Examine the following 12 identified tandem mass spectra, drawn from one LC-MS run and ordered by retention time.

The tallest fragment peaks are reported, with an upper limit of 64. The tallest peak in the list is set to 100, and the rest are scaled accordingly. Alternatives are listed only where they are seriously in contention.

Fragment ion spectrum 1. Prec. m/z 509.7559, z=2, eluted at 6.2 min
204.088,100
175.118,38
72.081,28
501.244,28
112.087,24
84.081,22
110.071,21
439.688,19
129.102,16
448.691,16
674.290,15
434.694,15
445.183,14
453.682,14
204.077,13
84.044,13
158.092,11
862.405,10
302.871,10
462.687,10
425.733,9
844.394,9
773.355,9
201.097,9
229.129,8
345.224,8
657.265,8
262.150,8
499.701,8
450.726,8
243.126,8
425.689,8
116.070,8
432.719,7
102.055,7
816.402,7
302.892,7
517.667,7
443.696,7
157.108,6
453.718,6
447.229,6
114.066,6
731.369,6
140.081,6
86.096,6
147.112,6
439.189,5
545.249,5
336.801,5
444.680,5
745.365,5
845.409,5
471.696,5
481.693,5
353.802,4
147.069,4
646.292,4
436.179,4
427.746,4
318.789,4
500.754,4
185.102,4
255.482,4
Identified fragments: 72.081 is imm(V) | 84.044 is imm(E-H2O) | 102.055 is imm(E) | 112.087 is imm(R-NH3) | 157.108 is y1-H2O | 158.092 is y1-NH3 | 175.118 is y1 | 229.129 is y2-NH3 | 345.224 is y3 | 500.754 is precursor-H2O(2+) | 501.244 is precursor-NH3(2+) | 545.249 is b4 | 646.292 is a5 | 657.265 is b5-NH3 | 674.290 is b5 | 731.369 is y6 | 745.365 is a6 | 773.355 is b6 | 816.402 is a7 | 844.394 is b7 | 862.405 is y7
Sequence: RMQEEVAR
Probability correct: 99%
Theoretical neutral mass: 1017.5026 Da | Error: -5.2 ppm | Intensity explained: 36% | Order not fixed by the main ion series: Q3-E4

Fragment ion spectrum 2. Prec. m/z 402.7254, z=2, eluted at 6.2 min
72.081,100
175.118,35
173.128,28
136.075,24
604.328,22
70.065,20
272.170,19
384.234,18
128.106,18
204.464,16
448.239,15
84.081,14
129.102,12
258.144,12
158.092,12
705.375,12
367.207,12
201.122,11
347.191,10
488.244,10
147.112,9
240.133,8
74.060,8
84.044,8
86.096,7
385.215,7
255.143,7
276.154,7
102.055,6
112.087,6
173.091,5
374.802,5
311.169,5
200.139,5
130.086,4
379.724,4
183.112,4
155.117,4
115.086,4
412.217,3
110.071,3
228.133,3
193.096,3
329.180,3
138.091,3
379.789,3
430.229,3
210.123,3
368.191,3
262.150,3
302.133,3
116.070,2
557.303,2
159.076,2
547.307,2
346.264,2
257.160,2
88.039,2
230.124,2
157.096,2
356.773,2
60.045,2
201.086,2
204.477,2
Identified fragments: 72.081 is imm(V) | 74.060 is imm(T) | 84.044 is imm(E-H2O) | 84.081 is imm(K-NH3) | 102.055 is imm(E) | 129.102 is y1-H2O | 130.086 is y1-NH3 | 147.112 is y1 | 157.096 is int. GV | 159.076 is int. TG | 173.091 is int. TA | 173.128 is a2 | 183.112 is b2-H2O | 201.086 is int. AE | 201.122 is b2 | 240.133 is b3-H2O | 258.144 is b3 | 276.154 is y2 | 302.133 is int. TAE | 329.180 is y3-H2O | 347.191 is y3 | 430.229 is y4-H2O | 448.239 is y4 | 547.307 is y5 | 604.328 is y6 | 705.375 is y7
Sequence: VTGVTAEK
Probability correct: 99%
Theoretical neutral mass: 803.4389 Da | Error: -3.3 ppm | Intensity explained: 52% | Order not fixed by the main ion series: none

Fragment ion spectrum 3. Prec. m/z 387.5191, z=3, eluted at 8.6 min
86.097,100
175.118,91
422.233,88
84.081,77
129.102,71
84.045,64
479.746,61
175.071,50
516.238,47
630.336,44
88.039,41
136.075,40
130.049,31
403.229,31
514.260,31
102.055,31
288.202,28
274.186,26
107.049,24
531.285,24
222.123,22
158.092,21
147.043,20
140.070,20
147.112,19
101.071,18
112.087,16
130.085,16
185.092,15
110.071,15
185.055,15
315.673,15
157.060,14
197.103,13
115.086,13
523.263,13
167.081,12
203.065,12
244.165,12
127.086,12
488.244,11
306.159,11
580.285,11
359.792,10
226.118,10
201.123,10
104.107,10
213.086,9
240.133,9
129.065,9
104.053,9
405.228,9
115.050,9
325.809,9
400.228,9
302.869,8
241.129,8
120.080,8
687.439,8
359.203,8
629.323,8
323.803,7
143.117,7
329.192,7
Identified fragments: 84.045 is imm(Q-NH3) | 88.039 is a1 | 101.071 is imm(Q) | 104.053 is imm(M) | 112.087 is imm(R-NH3) | 158.092 is y1-NH3 | 175.071 is a2 | 175.118 is y1 | 185.055 is b2-H2O | 203.065 is b2 | 306.159 is y2 | 315.673 is y5(2+) | 405.228 is y3 | 422.233 is y7(2+) | 479.746 is y8(2+) | 514.260 is y9-H2O(2+) | 523.263 is y9(2+) | 630.336 is y5
Sequence: DSDGRPQVMR
Probability correct: 99%
Theoretical neutral mass: 1159.5404 Da | Error: -4.2 ppm | Intensity explained: 40% | Order not fixed by the main ion series: G4-R5, P6-Q7

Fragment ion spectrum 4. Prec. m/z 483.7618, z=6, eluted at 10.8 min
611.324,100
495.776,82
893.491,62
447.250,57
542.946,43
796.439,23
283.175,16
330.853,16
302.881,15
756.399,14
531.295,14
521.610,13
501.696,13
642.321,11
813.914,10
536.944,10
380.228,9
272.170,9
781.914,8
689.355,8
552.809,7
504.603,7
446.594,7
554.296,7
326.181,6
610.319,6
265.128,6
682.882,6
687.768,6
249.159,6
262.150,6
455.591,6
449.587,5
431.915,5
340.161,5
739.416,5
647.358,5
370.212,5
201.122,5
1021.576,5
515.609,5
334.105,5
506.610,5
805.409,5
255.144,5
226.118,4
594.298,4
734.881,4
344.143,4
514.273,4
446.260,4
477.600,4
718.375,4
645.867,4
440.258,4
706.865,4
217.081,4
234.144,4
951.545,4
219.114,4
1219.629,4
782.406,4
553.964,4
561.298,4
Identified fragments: 201.122 is int. TV | 226.118 is int. PQ | 255.144 is y2-NH3 | 272.170 is y2 | 283.175 is int. GKP | 326.181 is b4-H2O | 330.853 is y9(3+) | 334.105 is int. AM[+15.9949]D | 340.161 is int. PQN | 370.212 is y6(2+) | 380.228 is int. PPGK | 431.915 is b13(3+) | 447.250 is y8(2+) | 455.591 is b14(3+) | 495.776 is y9(2+) | 504.603 is b15(3+) | 514.273 is y4 | 531.295 is y10(2+) | 542.946 is b16(3+) | 594.298 is y5-NH3 | 611.324 is y5 | 647.358 is b13(2+) | 682.882 is b14(2+) | 739.416 is y6 | 756.399 is b15(2+) | 796.439 is y7 | 813.914 is b16(2+) | 893.491 is y8
Sequence: GTGKPSRPSKPTVAM[+15.9949]DPIAPPGKPQNPR
Probability correct: 90%
Theoretical neutral mass: 2896.5341 Da | Error: -2.4 ppm | Intensity explained: 72% | Order not fixed by the main ion series: G1-V13, P17-I18, Q25-N26, P27-R28

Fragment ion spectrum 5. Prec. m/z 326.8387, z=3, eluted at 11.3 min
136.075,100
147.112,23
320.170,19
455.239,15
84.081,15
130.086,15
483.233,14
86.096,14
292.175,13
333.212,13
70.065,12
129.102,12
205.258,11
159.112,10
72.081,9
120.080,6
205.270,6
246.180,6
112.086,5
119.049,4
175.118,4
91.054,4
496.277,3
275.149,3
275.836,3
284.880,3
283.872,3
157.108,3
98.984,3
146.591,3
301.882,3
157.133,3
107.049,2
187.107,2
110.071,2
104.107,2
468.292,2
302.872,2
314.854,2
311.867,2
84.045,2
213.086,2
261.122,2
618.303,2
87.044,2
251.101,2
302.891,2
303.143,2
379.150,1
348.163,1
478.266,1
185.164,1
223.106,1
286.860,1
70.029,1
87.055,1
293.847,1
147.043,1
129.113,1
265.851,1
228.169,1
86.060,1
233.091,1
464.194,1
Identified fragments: 72.081 is imm(V) | 84.081 is imm(K-NH3) | 112.086 is imm(R-NH3) | 129.102 is y1-H2O | 129.113 is a1 | 130.086 is y1-NH3 | 136.075 is imm(Y) | 147.112 is y1 | 159.112 is int. SV-CO | 187.107 is int. SV | 223.106 is int. YS-CO | 228.169 is y2-H2O | 233.091 is int. YS-H2O | 246.180 is y2 | 251.101 is int. YS | 292.175 is a2 | 303.143 is b2-NH3 | 320.170 is b2 | 333.212 is y3 | 455.239 is a3 | 478.266 is y4-H2O | 483.233 is b3 | 496.277 is y4
Sequence: RYYYSVK
Probability correct: 98%
Theoretical neutral mass: 977.4971 Da | Error: -2.9 ppm | Intensity explained: 69% | Order not fixed by the main ion series: R1-Y2

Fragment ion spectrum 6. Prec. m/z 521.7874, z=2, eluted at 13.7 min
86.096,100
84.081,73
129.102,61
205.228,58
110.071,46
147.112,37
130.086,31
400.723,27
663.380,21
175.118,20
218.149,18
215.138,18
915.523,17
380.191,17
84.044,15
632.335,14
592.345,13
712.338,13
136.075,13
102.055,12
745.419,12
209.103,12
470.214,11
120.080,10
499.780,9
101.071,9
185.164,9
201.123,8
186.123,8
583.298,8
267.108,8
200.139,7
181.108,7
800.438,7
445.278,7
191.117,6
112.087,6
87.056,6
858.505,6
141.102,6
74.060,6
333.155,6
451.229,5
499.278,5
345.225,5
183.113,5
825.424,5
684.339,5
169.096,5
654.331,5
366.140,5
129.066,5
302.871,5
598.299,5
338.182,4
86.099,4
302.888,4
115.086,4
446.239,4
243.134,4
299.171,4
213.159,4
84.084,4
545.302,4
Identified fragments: 84.044 is imm(E-H2O) | 84.081 is imm(K-NH3) | 86.096 is imm(L/I) | 87.056 is imm(N) | 102.055 is imm(E) | 110.071 is imm(H) | 120.080 is imm(F) | 129.102 is y1-H2O | 130.086 is y1-NH3 | 147.112 is y1 | 181.108 is int. HA-CO | 200.139 is y2-H2O | 201.123 is y2-NH3 | 209.103 is int. HA | 215.138 is a2 | 218.149 is y2 | 243.134 is b2 | 267.108 is int. EH | 299.171 is int. NIA | 333.155 is int. AFN | 380.191 is b3 | 400.723 is y7(2+) | 445.278 is y4 | 446.239 is int. AFNI | 451.229 is b4 | 470.214 is int. HAFN | 592.345 is y5 | 598.299 is b5 | 663.380 is y6 | 712.338 is b6 | 800.438 is y7 | 825.424 is b7
Sequence: LEHAFNIAK
Probability correct: 99%
Theoretical neutral mass: 1041.5607 Da | Error: -0.5 ppm | Intensity explained: 69% | Order not fixed by the main ion series: L1-E2

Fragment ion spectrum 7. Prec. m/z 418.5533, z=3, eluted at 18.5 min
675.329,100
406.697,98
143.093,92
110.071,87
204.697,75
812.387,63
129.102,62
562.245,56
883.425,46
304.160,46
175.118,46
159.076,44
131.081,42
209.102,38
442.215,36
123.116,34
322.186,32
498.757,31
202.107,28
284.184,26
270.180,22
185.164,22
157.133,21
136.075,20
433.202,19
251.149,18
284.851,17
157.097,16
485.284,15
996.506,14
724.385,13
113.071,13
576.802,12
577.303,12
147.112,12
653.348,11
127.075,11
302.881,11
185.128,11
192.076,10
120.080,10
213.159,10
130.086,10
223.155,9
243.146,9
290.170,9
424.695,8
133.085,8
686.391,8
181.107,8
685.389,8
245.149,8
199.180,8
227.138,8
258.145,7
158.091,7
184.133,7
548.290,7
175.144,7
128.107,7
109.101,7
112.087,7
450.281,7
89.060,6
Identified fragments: 110.071 is imm(H) | 112.087 is imm(R-NH3) | 129.102 is int. GV-CO | 131.081 is a2 | 157.097 is int. GV | 157.133 is int. LA-CO | 158.091 is y1-NH3 | 159.076 is b2 | 175.118 is y1 | 181.107 is int. AH-CO | 185.128 is int. LA | 185.164 is int. VL-CO | 209.102 is int. AH | 213.159 is int. VL | 223.155 is int. HL-CO | 251.149 is int. HL | 258.145 is b3 | 270.180 is int. GVL | 304.160 is y2 | 322.186 is int. LAH | 406.697 is y6(2+) | 433.202 is y3 | 442.215 is y7(2+) | 498.757 is y8(2+) | 548.290 is y9(2+) | 562.245 is y4 | 576.802 is y10(2+) | 577.303 is y10(2+)+i | 675.329 is y5 | 812.387 is y6 | 883.425 is y7 | 996.506 is y8
Sequence: TGVLAHLEEER
Probability correct: 99%
Theoretical neutral mass: 1252.6412 Da | Error: -2.5 ppm | Intensity explained: 67% | Order not fixed by the main ion series: none

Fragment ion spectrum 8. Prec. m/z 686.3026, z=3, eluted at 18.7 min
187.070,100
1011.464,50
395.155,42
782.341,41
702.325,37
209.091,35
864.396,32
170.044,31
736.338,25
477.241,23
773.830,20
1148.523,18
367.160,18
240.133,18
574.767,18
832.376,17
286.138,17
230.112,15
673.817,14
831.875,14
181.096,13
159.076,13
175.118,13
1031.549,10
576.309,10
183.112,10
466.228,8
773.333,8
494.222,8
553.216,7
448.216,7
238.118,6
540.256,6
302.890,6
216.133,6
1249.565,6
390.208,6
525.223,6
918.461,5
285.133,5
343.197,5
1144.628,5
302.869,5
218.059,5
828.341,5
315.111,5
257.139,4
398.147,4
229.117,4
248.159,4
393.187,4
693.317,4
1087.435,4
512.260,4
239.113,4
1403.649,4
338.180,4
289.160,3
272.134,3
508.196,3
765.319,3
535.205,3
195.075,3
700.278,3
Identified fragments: 159.076 is int. GE-CO | 175.118 is y1 | 181.096 is a2 | 187.070 is int. GE | 209.091 is b2 | 218.059 is int. C[+57.0215]G | 229.117 is int. EV | 238.118 is a3 | 239.113 is int. TH | 257.139 is int. HF-CO | 272.134 is y2-NH3 | 285.133 is int. HF | 286.138 is int. GEV | 289.160 is y2 | 315.111 is int. C[+57.0215]GP | 367.160 is a4 | 390.208 is y3 | 393.187 is int. GPTH | 395.155 is b4 | 466.228 is a5 | 477.241 is y4 | 494.222 is b5 | 574.767 is y9(2+) | 576.309 is y5 | 673.817 is y11(2+) | 693.317 is y12-H2O(2+) | 702.325 is y12(2+) | 736.338 is y6 | 773.333 is y13-H2O(2+) | 773.830 is y13-NH3(2+) | 782.341 is y13(2+) | 831.875 is y14(2+) | 832.376 is y14(2+)+i | 864.396 is y7 | 1011.464 is y8 | 1148.523 is y9 | 1249.565 is y10 | 1403.649 is y12
Sequence: [-17.0265]-QPGEVC[+57.0215]GPTHFQC[+57.0215]VSTNR
Probability correct: 99%
Theoretical neutral mass: 2055.8891 Da | Error: -1.5 ppm | Intensity explained: 78% | Order not fixed by the main ion series: Q1-P2, G3-E4

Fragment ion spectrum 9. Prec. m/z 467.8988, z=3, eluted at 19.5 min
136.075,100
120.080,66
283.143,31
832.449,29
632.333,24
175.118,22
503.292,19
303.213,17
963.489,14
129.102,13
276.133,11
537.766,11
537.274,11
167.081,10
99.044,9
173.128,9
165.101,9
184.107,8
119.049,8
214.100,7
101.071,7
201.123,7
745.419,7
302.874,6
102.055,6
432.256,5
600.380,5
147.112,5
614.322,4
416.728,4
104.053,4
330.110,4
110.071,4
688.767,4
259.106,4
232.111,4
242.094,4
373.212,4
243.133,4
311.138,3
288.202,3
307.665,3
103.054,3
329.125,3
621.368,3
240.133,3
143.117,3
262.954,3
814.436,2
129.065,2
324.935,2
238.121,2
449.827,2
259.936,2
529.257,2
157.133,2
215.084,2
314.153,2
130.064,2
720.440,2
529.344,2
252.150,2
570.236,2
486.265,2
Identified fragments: 101.071 is imm(Q) | 102.055 is imm(E) | 104.053 is imm(M) | 120.080 is imm(F) | 136.075 is imm(Y) | 173.128 is int. SL-CO | 175.118 is y1 | 201.123 is int. SL | 243.133 is int. LE | 252.150 is y4(2+) | 276.133 is int. FQ | 283.143 is a2 | 303.213 is y2 | 307.665 is y5-H2O(2+) | 311.138 is b2 | 373.212 is y6(2+) | 416.728 is y7(2+) | 432.256 is y3 | 486.265 is y4-NH3 | 503.292 is y4 | 537.274 is y9-H2O(2+) | 537.766 is y9-NH3(2+) | 570.236 is b4 | 614.322 is y5-H2O | 632.333 is y5 | 745.419 is y6 | 814.436 is y7-H2O | 832.449 is y7 | 963.489 is y8
Sequence: YFQMSLEAEKR
Probability correct: 99%
Theoretical neutral mass: 1400.6758 Da | Error: -0.9 ppm | Intensity explained: 75% | Order not fixed by the main ion series: Y1-F2

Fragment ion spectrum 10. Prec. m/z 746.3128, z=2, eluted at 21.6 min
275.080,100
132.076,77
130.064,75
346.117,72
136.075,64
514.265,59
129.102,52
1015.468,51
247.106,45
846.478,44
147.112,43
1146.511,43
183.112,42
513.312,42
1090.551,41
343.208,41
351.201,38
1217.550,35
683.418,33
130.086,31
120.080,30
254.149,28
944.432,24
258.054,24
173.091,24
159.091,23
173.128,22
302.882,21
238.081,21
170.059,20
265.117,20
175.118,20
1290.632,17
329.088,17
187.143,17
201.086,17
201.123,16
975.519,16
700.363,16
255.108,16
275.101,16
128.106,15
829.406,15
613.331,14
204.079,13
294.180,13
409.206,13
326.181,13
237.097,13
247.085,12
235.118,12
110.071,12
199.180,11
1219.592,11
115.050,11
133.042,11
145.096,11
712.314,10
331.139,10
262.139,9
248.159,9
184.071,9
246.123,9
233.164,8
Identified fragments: 120.080 is imm(F) | 129.102 is y1-H2O | 130.086 is y1-NH3 | 133.042 is imm(C(cam)) | 136.075 is imm(Y) | 147.112 is y1 | 247.085 is a2 | 258.054 is b2-NH3 | 275.080 is b2 | 294.180 is y2 | 329.088 is b3-NH3 | 346.117 is b3 | 351.201 is y3 | 514.265 is y4 | 613.331 is y5 | 700.363 is y6 | 829.406 is y7 | 944.432 is y8 | 1015.468 is y9 | 1146.511 is y10 | 1217.550 is y11
Sequence: NC[+57.0215]AMADESVYGFK
Probability correct: 99%
Theoretical neutral mass: 1490.6170 Da | Error: -4.0 ppm | Intensity explained: 45% | Order not fixed by the main ion series: N1-C2
Probably mixed in: VTAENEYGIGLPAR (2+), giving 175.118 is y1 | 201.123 is b2 | 343.208 is y3 | 513.312 is y5 | 683.418 is y7 | 846.478 is y8 | 975.519 is y9

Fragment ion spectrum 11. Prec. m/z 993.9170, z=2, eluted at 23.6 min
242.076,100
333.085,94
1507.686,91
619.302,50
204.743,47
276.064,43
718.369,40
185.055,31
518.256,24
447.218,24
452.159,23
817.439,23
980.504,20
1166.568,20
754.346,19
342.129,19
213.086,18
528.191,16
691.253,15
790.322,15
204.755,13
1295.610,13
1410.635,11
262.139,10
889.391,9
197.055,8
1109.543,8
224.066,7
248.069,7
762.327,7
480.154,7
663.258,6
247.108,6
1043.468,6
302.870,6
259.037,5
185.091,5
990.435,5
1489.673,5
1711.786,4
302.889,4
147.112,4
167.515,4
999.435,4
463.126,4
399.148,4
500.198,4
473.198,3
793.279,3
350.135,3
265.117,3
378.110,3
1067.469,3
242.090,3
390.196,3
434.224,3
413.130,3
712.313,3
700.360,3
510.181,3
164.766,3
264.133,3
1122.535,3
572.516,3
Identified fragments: 147.112 is y1 | 185.091 is int. PD-CO | 213.086 is int. PD | 248.069 is a2 | 262.139 is y2 | 276.064 is b2 | 333.085 is b3 | 342.129 is int. PDE | 350.135 is int. GEY | 390.196 is y3 | 399.148 is int. PDEG | 447.218 is y4 | 452.159 is a4 | 480.154 is b4 | 518.256 is y5 | 528.191 is int. PDEGE | 619.302 is y6 | 691.253 is int. PDEGEY | 700.360 is y7-H2O | 718.369 is y7 | 754.346 is y14(2+) | 817.439 is y8 | 980.504 is y9 | 1109.543 is y10 | 1166.568 is y11 | 1295.610 is y12 | 1410.635 is y13 | 1489.673 is y14-H2O | 1507.686 is y14 | 1711.786 is y16
Sequence: DC[+57.0215]GFPDEGEYVVTAGQDK
Probability correct: 99%
Theoretical neutral mass: 1985.8313 Da | Error: -6.0 ppm | Intensity explained: 65% | Order not fixed by the main ion series: D1-C2

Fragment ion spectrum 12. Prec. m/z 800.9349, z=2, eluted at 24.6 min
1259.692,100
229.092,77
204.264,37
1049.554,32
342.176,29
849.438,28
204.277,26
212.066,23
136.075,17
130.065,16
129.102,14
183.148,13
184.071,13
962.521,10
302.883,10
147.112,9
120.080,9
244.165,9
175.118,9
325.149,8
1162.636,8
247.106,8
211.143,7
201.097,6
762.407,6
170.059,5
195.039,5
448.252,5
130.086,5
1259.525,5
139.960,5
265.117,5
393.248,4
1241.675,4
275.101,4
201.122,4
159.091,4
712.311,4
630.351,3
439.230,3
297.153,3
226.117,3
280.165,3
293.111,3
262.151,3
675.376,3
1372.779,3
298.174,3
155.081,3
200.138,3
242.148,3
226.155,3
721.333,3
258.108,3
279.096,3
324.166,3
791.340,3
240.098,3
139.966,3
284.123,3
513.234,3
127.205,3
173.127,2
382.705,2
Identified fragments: 173.127 is int. IS-CO | 175.118 is y1 | 183.148 is int. LP-CO | 201.097 is a2 | 201.122 is int. IS | 211.143 is int. LP | 212.066 is b2-NH3 | 229.092 is b2 | 262.151 is y2 | 280.165 is int. PIS-H2O | 298.174 is int. PIS | 324.166 is b3-H2O | 325.149 is b3-NH3 | 342.176 is b3 | 439.230 is b4 | 448.252 is y4 | 630.351 is y12(2+) | 675.376 is y6 | 762.407 is y7 | 849.438 is y8 | 962.521 is y9 | 1049.554 is y10 | 1162.636 is y11 | 1241.675 is y12-H2O | 1259.692 is y12 | 1372.779 is y13
Sequence: NNLPISISSNISVSR
Probability correct: 99%
Theoretical neutral mass: 1599.8580 Da | Error: -1.7 ppm | Intensity explained: 60% | Order not fixed by the main ion series: N10-I11, S12-V13

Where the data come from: The sample originates from Mus musculus. Co-immunoprecipitation proteomics from mouse hearts to examine interaction partners of BCKDH complex component DBT and of MCCA in wild type versus mitolnc-deficient mice. Specific antibody pull-downs are compared with IgG control pull-downs, with three biological replicates per group, each analysed as several runs. The sample: genotype: wild type; treatment: anti-DBT antibody pull-down. The enzyme used for digestion was trypsin. Run on Q Exactive, fragmented with HCD.